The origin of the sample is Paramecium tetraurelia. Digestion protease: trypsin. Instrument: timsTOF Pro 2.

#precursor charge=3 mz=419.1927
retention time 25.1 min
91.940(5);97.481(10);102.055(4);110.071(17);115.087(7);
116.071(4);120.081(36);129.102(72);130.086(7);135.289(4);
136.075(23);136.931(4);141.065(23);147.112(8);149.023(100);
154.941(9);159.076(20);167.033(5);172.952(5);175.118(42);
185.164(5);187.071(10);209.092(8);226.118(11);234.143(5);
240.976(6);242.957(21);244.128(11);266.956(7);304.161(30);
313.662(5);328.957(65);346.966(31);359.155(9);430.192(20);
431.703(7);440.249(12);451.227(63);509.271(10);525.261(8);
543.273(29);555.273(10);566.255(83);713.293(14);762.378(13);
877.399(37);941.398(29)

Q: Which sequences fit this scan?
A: ADKDLM[Oxidation]DFER
Probability: 99%
Other possibilities: none

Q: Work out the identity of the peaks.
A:
| m/z | ion |
|---|---|
| 102.06 | immonium E |
| 120.08 | immonium F |
| 159.08 | a2 |
| 175.12 | y1 |
| 187.07 | b2 |
| 226.12 | y3^2+ |
| 244.13 | DK internal |
| 304.16 | y2 |
| 359.16 | DKD internal |
| 430.19 | b4 |
| 451.23 | y3 |
| 525.26 | b5-H2O |
| 543.27 | b5 |
| 566.26 | y4 |
| 713.29 | y5 |
| 762.38 | y6-CH4SO |
| 877.40 | y7-CH4SO |
| 941.40 | y7 |

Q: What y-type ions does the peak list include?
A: y1, y2, y3, y4, y5 and y7.

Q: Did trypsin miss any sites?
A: Cleavage was missed after K3, for a total of 1.

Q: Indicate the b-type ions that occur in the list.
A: b2, b4 and b5.

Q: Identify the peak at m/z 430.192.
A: The ion b4 accounts for m/z 430.192: the first 4 residues (ADKD), charge 1+.